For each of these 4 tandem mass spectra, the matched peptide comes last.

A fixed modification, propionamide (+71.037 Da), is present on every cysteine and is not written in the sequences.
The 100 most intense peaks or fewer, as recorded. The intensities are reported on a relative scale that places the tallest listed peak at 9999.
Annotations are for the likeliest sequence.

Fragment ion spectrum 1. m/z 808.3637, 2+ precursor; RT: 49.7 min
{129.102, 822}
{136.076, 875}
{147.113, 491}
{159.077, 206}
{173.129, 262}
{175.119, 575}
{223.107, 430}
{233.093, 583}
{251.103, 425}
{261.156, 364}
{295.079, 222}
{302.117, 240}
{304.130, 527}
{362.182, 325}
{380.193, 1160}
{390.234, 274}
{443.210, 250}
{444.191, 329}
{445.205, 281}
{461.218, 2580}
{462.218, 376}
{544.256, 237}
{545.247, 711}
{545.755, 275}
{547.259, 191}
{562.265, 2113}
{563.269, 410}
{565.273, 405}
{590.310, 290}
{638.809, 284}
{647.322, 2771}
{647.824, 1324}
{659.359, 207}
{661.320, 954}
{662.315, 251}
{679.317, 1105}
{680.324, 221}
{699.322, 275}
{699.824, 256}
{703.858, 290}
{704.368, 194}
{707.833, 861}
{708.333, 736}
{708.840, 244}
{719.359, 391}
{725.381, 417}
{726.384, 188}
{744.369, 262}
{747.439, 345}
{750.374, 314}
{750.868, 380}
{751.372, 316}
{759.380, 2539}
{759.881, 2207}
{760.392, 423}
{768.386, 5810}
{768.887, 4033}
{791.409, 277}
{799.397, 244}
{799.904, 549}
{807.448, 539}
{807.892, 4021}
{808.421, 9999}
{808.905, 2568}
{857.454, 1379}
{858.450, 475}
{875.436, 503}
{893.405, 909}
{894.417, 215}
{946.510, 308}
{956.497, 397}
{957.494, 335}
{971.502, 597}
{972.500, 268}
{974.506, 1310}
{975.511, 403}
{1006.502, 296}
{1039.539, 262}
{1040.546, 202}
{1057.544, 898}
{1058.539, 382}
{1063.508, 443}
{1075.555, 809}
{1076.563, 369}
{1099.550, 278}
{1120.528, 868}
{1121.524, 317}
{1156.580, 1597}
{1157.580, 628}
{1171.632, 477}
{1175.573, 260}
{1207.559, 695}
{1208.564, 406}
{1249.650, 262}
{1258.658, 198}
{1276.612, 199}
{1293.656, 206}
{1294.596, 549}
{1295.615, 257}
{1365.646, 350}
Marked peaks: 129.102 is y1-H2O; 136.076 is imm Y; 147.113 is y1; 223.107 is a2; 233.093 is b2-H2O; 251.103 is b2; 304.130 is b3-H2O; 390.234 is y4; 590.310 is y6; 719.359 is y7; 893.405 is y8; 1006.502 is y9; 1063.508 is y10; 1120.528 is y11; 1121.524 is y11 13C; 1207.559 is y12; 1208.564 is y12 13C; 1294.596 is y13; 1365.646 is y14
ID: YSASSGGLCEEATAAK 0.90
Measured neutral mass: 1614.713 Da

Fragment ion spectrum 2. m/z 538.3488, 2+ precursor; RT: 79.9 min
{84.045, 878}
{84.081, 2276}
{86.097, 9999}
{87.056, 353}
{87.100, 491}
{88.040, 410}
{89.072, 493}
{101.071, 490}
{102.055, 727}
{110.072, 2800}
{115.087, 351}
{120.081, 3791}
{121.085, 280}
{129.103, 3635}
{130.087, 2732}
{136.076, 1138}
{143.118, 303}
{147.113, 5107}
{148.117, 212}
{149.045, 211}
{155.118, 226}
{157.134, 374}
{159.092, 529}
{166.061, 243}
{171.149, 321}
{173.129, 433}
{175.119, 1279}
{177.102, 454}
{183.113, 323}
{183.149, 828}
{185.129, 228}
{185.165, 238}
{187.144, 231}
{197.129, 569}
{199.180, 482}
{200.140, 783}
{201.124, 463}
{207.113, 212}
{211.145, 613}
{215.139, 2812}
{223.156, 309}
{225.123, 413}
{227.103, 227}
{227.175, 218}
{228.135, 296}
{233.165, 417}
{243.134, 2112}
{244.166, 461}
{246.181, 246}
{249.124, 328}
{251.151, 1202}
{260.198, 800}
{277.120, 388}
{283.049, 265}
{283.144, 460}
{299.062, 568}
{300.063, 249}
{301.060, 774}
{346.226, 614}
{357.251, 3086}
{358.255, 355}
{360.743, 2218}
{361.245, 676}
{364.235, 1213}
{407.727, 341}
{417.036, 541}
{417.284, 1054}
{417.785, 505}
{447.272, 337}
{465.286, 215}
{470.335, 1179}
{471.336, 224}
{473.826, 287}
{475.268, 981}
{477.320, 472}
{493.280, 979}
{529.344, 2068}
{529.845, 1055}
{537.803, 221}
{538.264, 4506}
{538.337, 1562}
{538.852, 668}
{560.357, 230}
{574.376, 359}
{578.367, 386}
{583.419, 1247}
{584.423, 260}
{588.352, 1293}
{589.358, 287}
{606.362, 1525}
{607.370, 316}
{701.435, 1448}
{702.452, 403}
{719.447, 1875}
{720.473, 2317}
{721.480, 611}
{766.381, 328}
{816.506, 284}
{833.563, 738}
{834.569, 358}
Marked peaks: 84.045 is imm E-H2O; 84.081 is imm K-NH3; 86.097 is imm L/I; 87.100 is imm L/I 13C; 102.055 is a1; 110.072 is imm H; 129.103 is y1-H2O; 130.087 is y1-NH3; 147.113 is y1; 148.117 is y1 13C; 183.149 is int. LP-CO; 199.180 is int. LI-CO; 211.145 is int. LP; 215.139 is a2; 223.156 is int. IH-CO; 225.123 is b2-H2O; 227.175 is int. LI; 243.134 is b2; 251.151 is int. IH; 260.198 is y2; 357.251 is y3; 358.255 is y3 13C; 360.743 is y6++; 361.245 is y6++ 13C; 364.235 is int. LIH; 417.284 is y7++; 417.785 is y7++ 13C; 465.286 is a4; 470.335 is y4; 471.336 is y4 13C; 473.826 is y8++; 475.268 is b4-H2O; 477.320 is int. LIHL; 493.280 is b4; 529.344 is p-H2O++; 529.845 is p-H2O++ 13C; 578.367 is a5; 583.419 is y5; 584.423 is y5 13C; 588.352 is b5-H2O; 589.358 is b5-H2O 13C; 606.362 is b5; 607.370 is b5 13C; 701.435 is b6-H2O; 719.447 is b6; 720.473 is y6; 721.480 is y6 13C; 816.506 is b7; 833.563 is y7; 834.569 is y7 13C
ID: ELIHLLPIK 0.99
Measured neutral mass: 1074.683 Da

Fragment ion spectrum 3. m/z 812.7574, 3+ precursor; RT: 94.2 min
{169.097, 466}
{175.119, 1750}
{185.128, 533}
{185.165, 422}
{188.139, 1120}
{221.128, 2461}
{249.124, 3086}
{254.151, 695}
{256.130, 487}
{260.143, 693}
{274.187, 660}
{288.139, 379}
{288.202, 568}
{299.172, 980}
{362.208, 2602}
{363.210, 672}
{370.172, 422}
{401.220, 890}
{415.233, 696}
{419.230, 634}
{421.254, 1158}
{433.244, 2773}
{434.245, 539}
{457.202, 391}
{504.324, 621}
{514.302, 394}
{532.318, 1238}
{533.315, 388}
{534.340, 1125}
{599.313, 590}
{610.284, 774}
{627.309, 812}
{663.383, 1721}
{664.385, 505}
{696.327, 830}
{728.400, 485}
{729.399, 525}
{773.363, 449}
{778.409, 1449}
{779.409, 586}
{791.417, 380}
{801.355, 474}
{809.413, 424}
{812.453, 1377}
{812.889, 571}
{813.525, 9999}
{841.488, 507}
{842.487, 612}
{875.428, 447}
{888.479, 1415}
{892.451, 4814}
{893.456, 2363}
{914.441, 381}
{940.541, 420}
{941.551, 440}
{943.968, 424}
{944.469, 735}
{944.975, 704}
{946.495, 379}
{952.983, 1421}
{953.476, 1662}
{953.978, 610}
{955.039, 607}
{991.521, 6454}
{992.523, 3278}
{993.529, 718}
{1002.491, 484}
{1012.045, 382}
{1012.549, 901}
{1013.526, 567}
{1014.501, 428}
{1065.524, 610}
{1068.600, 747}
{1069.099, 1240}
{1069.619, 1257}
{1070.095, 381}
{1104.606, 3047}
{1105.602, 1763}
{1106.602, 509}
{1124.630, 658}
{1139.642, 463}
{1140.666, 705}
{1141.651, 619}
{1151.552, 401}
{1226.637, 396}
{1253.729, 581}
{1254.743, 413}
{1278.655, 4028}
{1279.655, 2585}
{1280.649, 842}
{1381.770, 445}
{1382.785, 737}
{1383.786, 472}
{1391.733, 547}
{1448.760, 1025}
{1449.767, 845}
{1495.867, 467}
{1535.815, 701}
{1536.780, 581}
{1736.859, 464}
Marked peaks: 169.097 is int. PA; 175.119 is y1; 185.128 is int. IA; 221.128 is a2; 249.124 is b2; 256.130 is int. PAS; 260.143 is int. LC-CO; 274.187 is y2; 288.139 is int. LC; 362.208 is b3; 363.210 is b3 13C; 370.172 is int. PASN; 401.220 is int. LCI; 415.233 is b4-H2O; 421.254 is y3; 433.244 is b4; 434.245 is b4 13C; 457.202 is int. PASNS; 514.302 is b5-H2O; 532.318 is b5; 534.340 is y4; 663.383 is y5; 664.385 is y5 13C; 778.409 is y6; 779.409 is y6 13C; 875.428 is y7-NH3; 892.451 is y7; 893.456 is y7 13C; 943.968 is y17-H2O++; 944.469 is y17-NH3++; 944.975 is y17-NH3++ 13C; 952.983 is y17++; 991.521 is y8; 992.523 is y8 13C; 993.529 is y8 13C2; 1104.606 is y9; 1105.602 is y9 13C; 1106.602 is y9 13C2; 1278.655 is y10; 1279.655 is y10 13C; 1280.649 is y10 13C2; 1391.733 is y11; 1448.760 is y12; 1449.767 is y12 13C; 1736.859 is y15
ID: TFIAVPASNSGLCIVNDELFVR 0.99
Measured neutral mass: 2435.250 Da

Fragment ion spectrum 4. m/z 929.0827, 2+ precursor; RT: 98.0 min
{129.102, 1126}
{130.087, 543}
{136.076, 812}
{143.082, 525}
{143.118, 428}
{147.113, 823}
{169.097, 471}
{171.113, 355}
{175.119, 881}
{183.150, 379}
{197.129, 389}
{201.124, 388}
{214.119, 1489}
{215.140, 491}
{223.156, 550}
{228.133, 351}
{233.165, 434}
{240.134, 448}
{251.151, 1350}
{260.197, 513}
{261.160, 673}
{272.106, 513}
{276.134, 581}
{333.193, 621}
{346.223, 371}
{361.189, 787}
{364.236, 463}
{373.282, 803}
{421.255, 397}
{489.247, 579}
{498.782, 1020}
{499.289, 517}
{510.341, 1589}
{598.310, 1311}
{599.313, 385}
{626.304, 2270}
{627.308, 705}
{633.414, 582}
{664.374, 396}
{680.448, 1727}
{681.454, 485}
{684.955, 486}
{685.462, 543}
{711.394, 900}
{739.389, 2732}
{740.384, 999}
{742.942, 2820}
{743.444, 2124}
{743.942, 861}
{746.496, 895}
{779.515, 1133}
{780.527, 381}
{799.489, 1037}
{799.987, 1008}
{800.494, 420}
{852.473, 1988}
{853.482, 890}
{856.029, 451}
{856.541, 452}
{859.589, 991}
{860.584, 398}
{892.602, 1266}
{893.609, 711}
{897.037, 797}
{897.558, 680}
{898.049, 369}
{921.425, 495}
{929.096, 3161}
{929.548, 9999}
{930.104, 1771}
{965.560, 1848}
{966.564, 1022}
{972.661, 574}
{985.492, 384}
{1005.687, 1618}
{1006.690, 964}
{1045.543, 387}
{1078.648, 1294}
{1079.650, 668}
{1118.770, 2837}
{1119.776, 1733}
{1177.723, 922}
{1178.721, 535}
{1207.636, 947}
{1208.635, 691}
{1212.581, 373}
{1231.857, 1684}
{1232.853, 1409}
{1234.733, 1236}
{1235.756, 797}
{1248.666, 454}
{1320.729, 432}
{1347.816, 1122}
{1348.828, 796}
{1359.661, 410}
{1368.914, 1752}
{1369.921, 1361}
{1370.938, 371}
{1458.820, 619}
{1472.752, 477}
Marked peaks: 129.102 is y1-H2O; 130.087 is y1-NH3; 143.082 is b2; 143.118 is int. GI-CO; 147.113 is y1; 171.113 is int. GI; 214.119 is b3; 223.156 is int. HL-CO; 251.151 is int. HL; 260.197 is y2; 276.134 is int. FQ; 333.193 is a4; 361.189 is b4; 364.236 is int. HLL; 373.282 is y3; 421.255 is int. GIHL; 489.247 is b5; 510.341 is y4; 598.310 is a6; 599.313 is a6 13C; 626.304 is b6; 627.308 is b6 13C; 680.448 is y6; 681.454 is y6 13C; 684.955 is y12++; 685.462 is y12++ 13C; 711.394 is a7; 739.389 is b7; 742.942 is b14++; 743.444 is b14++ 13C; 743.942 is b14++ 13C2; 779.515 is y7; 799.489 is b15++; 799.987 is b15++ 13C; 800.494 is b15++ 13C2; 852.473 is b8; 853.482 is b8 13C; 856.029 is b16++; 892.602 is y8; 893.609 is y8 13C; 965.560 is b9; 966.564 is b9 13C; 1005.687 is y9; 1006.690 is y9 13C; 1078.648 is b10; 1079.650 is b10 13C; 1118.770 is y10; 1119.776 is y10 13C; 1177.723 is b11; 1178.721 is b11 13C; 1231.857 is y11; 1232.853 is y11 13C; 1234.733 is b12; 1347.816 is b13; 1348.828 is b13 13C; 1368.914 is y12; 1369.921 is y12 13C
ID: AAAFQHLLLLVGIHLLK 0.99
Measured neutral mass: 1856.151 Da

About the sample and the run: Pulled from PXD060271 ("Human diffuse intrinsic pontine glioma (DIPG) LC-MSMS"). Species: Homo sapiens. Whole cell lysates pulled down with anti-Flag affinity gel; eluates run on SDS-PAGE, Coomassie-stained, all bands excised and in-gel digested; LC-MS/MS on Q Exactive HF; proteins searched against human UniProt at 1% FDR. For digestion, trypsin was used. Instrument and fragmentation method: Q Exactive HF, HCD.